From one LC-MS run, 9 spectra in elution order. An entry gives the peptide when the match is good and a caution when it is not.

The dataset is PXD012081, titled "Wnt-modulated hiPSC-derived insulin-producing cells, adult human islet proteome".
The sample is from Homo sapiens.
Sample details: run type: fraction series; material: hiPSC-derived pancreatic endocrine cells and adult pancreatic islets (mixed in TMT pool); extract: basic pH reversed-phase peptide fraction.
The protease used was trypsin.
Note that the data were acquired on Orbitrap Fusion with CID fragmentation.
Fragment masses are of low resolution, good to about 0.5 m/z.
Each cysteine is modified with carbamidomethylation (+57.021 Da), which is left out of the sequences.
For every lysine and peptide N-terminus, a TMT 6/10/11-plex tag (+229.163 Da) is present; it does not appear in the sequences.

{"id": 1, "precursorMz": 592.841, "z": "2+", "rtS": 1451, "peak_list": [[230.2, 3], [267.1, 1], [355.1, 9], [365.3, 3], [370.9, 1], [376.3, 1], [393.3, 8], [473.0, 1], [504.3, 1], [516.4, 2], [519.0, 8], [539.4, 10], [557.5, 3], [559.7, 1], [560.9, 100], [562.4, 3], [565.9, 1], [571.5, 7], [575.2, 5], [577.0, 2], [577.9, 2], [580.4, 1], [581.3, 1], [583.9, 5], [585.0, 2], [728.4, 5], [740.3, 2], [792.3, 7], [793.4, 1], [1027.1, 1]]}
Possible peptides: no peptide assigned

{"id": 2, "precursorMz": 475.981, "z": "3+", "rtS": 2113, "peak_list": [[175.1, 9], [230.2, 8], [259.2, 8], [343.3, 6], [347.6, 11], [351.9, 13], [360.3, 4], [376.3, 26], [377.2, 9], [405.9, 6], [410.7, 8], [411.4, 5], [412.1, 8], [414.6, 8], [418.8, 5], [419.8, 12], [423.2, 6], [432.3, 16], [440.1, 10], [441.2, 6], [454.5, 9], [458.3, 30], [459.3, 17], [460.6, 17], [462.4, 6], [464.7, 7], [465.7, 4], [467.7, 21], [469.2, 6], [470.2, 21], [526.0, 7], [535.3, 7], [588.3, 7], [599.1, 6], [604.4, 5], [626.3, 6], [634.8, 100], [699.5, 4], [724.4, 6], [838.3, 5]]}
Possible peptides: unidentified

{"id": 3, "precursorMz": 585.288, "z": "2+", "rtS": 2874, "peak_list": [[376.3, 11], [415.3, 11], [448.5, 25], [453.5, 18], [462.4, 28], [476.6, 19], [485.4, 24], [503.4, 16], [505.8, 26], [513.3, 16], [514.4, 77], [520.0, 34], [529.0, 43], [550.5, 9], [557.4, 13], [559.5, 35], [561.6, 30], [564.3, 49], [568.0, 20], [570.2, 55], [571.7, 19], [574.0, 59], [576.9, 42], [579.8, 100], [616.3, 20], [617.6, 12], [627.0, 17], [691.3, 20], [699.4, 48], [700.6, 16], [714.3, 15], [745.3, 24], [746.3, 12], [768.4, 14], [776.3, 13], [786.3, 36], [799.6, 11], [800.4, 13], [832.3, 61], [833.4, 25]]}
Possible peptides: not identified

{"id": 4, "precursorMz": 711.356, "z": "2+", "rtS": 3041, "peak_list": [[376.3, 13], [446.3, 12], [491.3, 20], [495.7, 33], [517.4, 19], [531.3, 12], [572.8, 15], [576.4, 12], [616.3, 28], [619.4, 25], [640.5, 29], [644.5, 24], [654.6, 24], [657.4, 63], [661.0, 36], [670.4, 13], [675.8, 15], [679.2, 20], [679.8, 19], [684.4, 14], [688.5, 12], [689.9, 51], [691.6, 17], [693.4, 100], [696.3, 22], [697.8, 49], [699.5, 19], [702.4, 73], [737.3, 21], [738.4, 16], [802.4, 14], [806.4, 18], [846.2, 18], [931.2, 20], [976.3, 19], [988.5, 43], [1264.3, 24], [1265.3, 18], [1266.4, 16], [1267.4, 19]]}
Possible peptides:
1. SEAVWENMAR 99%
Interpreted peaks:
ion	m/z
y4	491.3
y6	806.4
y8	976.3
b2	446.3
b3	517.4
b4	616.3
b5	802.4
precursor-H2O++	702.4

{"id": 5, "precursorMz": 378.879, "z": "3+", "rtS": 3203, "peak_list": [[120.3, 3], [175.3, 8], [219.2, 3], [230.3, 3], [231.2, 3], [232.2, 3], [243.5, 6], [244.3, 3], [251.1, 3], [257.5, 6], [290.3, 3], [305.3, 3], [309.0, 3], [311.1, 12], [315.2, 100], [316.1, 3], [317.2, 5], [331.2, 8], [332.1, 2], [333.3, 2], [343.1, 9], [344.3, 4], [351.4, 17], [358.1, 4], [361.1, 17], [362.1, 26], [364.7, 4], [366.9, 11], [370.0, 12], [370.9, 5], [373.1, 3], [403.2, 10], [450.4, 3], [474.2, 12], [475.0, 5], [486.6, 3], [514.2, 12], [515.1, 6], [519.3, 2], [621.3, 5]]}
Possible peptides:
1. FHFAIDR 65%
2. RQM[+15.9949]ALDR 5%
Interpreted peaks (first sequence):
ion	m/z
y2	290.3
y3	403.2
y4	474.2
y5	621.3
y5++	311.1
b2	514.2
b3++	331.2
b4++	366.9
y4 M+1	475.0

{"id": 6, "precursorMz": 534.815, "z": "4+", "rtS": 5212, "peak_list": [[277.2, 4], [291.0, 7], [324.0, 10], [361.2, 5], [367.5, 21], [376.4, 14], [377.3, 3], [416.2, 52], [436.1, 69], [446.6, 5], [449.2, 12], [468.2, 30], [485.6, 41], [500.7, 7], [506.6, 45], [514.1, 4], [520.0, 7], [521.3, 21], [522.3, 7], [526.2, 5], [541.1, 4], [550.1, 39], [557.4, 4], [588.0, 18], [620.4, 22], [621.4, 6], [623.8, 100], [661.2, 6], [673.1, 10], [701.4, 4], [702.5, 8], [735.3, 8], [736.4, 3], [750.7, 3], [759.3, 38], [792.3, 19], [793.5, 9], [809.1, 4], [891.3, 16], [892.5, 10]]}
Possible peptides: none found

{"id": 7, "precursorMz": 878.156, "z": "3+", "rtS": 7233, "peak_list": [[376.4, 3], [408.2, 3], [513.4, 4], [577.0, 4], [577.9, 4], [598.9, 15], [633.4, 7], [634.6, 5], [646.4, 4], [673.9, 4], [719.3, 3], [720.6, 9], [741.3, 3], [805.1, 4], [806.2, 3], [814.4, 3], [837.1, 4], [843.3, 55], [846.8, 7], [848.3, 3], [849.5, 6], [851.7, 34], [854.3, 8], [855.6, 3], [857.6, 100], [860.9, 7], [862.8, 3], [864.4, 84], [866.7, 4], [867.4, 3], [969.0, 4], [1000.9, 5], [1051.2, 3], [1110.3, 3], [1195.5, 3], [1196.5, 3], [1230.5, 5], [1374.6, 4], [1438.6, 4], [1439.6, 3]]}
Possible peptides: not identified

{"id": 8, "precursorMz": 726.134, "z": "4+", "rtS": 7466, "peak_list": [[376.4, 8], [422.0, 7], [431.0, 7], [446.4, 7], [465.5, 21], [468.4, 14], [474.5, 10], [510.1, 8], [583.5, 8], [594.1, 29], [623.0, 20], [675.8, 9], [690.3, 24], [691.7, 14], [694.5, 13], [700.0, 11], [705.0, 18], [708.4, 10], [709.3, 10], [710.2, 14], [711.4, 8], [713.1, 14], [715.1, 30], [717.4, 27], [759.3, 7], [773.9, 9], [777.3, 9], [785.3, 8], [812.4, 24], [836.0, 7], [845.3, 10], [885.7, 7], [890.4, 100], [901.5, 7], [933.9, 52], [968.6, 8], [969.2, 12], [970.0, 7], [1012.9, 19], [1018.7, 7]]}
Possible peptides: unassigned

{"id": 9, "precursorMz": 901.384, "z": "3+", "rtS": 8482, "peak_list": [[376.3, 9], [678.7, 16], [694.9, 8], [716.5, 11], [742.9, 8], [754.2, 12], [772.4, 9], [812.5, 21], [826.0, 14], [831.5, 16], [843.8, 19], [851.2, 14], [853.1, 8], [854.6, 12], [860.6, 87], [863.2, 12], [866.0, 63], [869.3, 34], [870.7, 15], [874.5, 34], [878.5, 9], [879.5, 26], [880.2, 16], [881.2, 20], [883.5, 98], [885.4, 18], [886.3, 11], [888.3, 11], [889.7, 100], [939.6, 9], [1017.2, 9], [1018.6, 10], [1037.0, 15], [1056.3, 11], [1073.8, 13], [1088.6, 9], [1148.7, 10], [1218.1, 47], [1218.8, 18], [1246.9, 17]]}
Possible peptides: no confident match